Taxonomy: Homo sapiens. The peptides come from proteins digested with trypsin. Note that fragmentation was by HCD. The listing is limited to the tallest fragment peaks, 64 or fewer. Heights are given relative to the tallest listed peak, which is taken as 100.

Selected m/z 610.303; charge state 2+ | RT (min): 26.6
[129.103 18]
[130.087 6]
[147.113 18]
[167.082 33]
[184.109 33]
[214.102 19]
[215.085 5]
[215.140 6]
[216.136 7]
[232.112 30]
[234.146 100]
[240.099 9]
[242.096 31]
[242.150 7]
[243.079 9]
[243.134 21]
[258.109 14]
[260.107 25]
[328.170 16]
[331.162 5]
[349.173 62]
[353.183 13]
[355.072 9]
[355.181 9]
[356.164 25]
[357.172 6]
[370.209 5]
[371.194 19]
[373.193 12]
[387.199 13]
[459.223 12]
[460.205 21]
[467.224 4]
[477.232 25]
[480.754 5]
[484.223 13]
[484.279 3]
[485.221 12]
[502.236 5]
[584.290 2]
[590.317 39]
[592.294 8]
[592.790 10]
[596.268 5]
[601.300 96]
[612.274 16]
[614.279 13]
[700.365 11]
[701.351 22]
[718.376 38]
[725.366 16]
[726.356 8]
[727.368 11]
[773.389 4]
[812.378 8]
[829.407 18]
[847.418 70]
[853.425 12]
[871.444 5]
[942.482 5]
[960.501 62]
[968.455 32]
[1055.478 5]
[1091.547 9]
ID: QMIEQLQN[Deamidated]SK
Estimated probability: 0.99
Mods: deamidation on N8; Protein: Tuftelin (TUFT1, Q9NNX1); Protein positions: 304-313; Taxon: Homo sapiens; Residues the ladder does not order: none
Peak labels:
mz,ion
147.113,y(1)
234.146,y(2)
349.173,y(3)
477.232,y(4)
590.317,y(5)
718.376,y(6)
847.418,y(7)
960.501,y(8)
480.754,y(8)^2
1091.547,y(9)
260.107,b(2)
373.193,b(3)
502.236,b(4)
871.444,b(7)
129.103,y(1)-H2O
130.087,y(1)-NH3
216.136,y(2)-H2O
331.162,y(3)-H2O
459.223,y(4)-H2O
460.205,y(4)-NH3
700.365,y(6)-H2O
701.351,y(6)-NH3
829.407,y(7)-H2O
242.096,b(2)-H2O
243.079,b(2)-NH3
355.181,b(3)-H2O
356.164,b(3)-NH3
484.223,b(4)-H2O
725.366,b(6)-H2O
726.356,b(6)-NH3
853.425,b(7)-H2O
968.455,b(8)-H2O
1055.478,b(9)-H2O
232.112,a(2)
601.300,parent-H2O^2
215.140,int(IE-CO)
240.099,int(EQ-H2O)
242.150,int(QL)
243.134,int(IE)
258.109,int(EQ)
353.183,int(IEQ-H2O)
370.209,int(QLQ)
371.194,int(IEQ)
484.279,int(IEQL)